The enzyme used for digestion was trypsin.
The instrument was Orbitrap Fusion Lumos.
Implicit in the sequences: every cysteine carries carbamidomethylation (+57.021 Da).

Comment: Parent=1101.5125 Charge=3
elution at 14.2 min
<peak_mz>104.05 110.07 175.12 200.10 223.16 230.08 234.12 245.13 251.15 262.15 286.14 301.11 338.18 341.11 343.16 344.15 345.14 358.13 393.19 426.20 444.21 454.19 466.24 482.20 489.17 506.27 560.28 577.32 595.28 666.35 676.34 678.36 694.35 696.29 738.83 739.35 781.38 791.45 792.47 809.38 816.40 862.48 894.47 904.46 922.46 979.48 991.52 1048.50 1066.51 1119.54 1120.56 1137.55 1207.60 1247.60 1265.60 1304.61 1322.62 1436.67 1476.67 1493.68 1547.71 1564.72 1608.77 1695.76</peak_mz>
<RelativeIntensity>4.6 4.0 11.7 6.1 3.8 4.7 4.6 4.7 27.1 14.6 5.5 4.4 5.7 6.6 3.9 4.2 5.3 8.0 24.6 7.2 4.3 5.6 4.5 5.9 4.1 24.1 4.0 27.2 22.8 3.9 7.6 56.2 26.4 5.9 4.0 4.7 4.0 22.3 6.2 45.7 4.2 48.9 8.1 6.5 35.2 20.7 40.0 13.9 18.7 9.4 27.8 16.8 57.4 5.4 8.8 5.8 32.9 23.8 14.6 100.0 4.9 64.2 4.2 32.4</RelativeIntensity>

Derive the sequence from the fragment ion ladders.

Precursor m/z 1101.5125 at 3+ works out to 3301.516 Da neutral mass.

The y ladder begins at 19.018 (water plus a proton) and is read from the C-terminus:
y1 175.12: +156.10 = R
y2 262.15: +87.03 = S
y3 393.19: +131.04 = M
y4 506.27: +113.08 = L/I
y5 577.32: +71.05 = A
y6 678.36: +101.04 = T
y8 862.48: +184.12 = possibly A + L/I (order not shown)
y9 991.52: +129.04 = E
y10 1120.56: +129.04 = E
y11 1207.60: +87.04 = S
y13 1436.67: +229.07 = possibly D + N (order not shown)
y14 1493.68: +57.01 = G
y15 1564.72: +71.04 = A
y16 1695.76: +131.04 = M
The last y ion falls 1606.76 short of MH+, which corresponds to an unresolved gap

b ladder, starting at 1.007 for a proton, read from the N-terminus:
b2 251.15: +250.14 = possibly H + L/I (order not shown)
b3 338.18: +87.03 = S
b4 466.24: +128.06 = Q
b5 595.28: +129.04 = E
b6 694.35: +99.07 = V
b7 809.38: +115.03 = D
b8 922.46: +113.08 = L/I
b9 979.48: +57.02 = G
b10 1066.51: +87.03 = S
b11 1137.55: +71.04 = A
b13 1322.62: +185.07 = possibly A + N, or G + Q (order not shown)

Given the precursor mass, the b ion at 1322.62 and the y ion at 1695.76 break bonds that are 285.15 apart: possibly E + R, or V + W (order not shown)

These singly charged ions give only part of the sequence: [250.14]SQEVDLGSA[185.07][285.15]MAG[229.07]SEE[184.12]TALMSR. L is written for L/I.

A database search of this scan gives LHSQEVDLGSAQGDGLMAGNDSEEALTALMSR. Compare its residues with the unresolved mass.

250.14 Da is LH, whose residues add up to 250.143.
185.07 Da is QG, whose residues add up to 185.080.
285.15 Da is DGL, whose residues add up to 285.132.
229.07 Da is ND, whose residues add up to 229.070.
184.12 Da is AL, whose residues add up to 184.121.
Peptide mass: 3301.519 Da (calculated).

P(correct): 0.99
Assigned peaks:
| m/z | ion |
|---|---|
| 1493.68 | y14 |
| 1564.72 | y15 |
| 1207.60 | y11 |
| 678.36 | y6 |
| 862.48 | y8 |
| 809.38 | b7 |
| 991.52 | y9 |
| 922.46 | b8 |
| 1322.62 | b13 |
| 1695.76 | y16 |
| 1120.56 | y10 |
| 577.32 | y5 |
| 251.15 | b2 |
| 694.35 | b6 |
| 393.19 | y3 |
| 506.27 | y4 |
| 1436.67 | y13 |
| 595.28 | b5 |
| 979.48 | b9 |
| 1066.51 | b10 |
| 1137.55 | b11 |
| 262.15 | y2 |
| 1476.67 | b15-H2O |
| 1048.50 | b10-H2O |
| 175.12 | y1 |
| 1119.54 | b11-H2O |
| 894.47 | a8 |
| 358.13 | int. QGDG |
| 676.34 | b6-H2O |
| 904.46 | b8-H2O |
| 200.10 | int. AQ |
| 482.20 | int. HSQE |
| 338.18 | b3 |
| 345.14 | int. SQE |
| 245.13 | y2-NH3 |
| 230.08 | int. ND |
| 104.05 | M immonium |
| 466.24 | b4 |
| 301.11 | int. QGD |
| 444.21 | int. SQEV |
| 738.83 | b15-H2O++ |
| 110.07 | H immonium |
| 781.38 | a7 |
| 343.16 | int. GDGL |
| 666.35 | a6 |
| 223.16 | a2 |